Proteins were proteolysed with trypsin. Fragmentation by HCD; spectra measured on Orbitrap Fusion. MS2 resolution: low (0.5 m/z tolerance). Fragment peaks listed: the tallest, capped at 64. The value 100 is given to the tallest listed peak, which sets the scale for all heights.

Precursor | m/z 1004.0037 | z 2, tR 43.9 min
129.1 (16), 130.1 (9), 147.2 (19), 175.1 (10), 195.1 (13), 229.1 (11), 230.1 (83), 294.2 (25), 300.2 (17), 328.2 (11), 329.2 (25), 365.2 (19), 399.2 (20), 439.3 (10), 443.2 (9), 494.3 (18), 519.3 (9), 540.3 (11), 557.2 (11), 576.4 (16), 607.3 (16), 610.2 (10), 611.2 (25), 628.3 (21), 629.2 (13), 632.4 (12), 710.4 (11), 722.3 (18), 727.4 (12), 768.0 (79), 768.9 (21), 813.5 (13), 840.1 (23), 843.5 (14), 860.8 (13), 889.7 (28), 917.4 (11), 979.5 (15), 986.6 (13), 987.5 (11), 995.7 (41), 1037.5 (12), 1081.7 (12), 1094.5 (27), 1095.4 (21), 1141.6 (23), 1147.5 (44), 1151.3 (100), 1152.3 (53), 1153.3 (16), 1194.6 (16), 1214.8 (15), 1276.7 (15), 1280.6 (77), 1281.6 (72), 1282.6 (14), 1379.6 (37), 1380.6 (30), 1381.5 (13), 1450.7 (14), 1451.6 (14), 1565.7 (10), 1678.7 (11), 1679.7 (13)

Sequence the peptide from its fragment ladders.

A neutral mass of 2005.993 Da follows from the precursor at m/z 1004.0037 with charge 2+.

y ions in order from the C-terminus, measured from water plus a proton (19.018):
y1 147.2: +128.2 = K/Q
y2 294.2: +147.0 = F
y3 365.2: +71.0 = A
y4 494.3: +129.1 = E
y5 607.3: +113.0 = L/I
y6 722.3: +115.0 = D
y8 979.5: +257.2 = possibly A + W, or E + K/Q, or R + T
y9 1094.5: +115.0 = D
y 1280.6: +186.1 = possibly W, or A + D, or E + G, or S + V
y 1379.6: +99.0 = V
y 1450.7: +71.1 = A
y 1678.7: +228.0 = possibly D + L/I, or E + V, or M + P, or N + N
Gap between the last y ion and the whole peptide (MH+): 328.3 = a stretch of undetermined residues

b ladder, starting at 1.007 for a proton, read from the N-terminus:
b2 230.1: +229.1 = possibly D + N, or K/Q + T
b3 329.2: +99.1 = V
b4 443.2: +114.0 = N
b5 557.2: +114.0 = N
b6 628.3: +71.1 = A
b7 727.4: +99.1 = V

Result: <gap 229.1>VNNAV<gap 186.1>D<gap 257.2>DLEAF(K/Q), incomplete where a mass is shown. L stands for leucine or isoleucine, which have the same mass.

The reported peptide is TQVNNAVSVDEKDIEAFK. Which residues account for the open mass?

TQ weighs 229.106, for the gap of 229.1.
SV weighs 186.100, for the gap of 186.1.
EK weighs 257.138, for the gap of 257.2.
The whole peptide comes to 2005.996 Da, against 2005.993 measured.

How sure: 0.99
Ion assignments: {"y1-H2O": 129.1, "y1": 147.2, "b2": 230.1, "y2": 294.2, "b3": 329.2, "y3": 365.2, "b4": 443.2, "y4": 494.3, "b5-NH3": 540.3, "b5": 557.2, "y5": 607.3, "b6-H2O": 610.2, "b6-NH3": 611.2, "b6": 628.3, "b7-NH3": 710.4, "y6": 722.3, "b7": 727.4, "y15²⁺": 840.1, "y16²⁺": 889.7, "y8": 979.5, "y9": 1094.5, "y9 13C": 1095.4, "y11": 1280.6, "y11 13C": 1281.6, "y12": 1379.6, "y12 13C": 1380.6, "y13": 1450.7, "y13 13C": 1451.6, "y15": 1678.7, "y15 13C": 1679.7}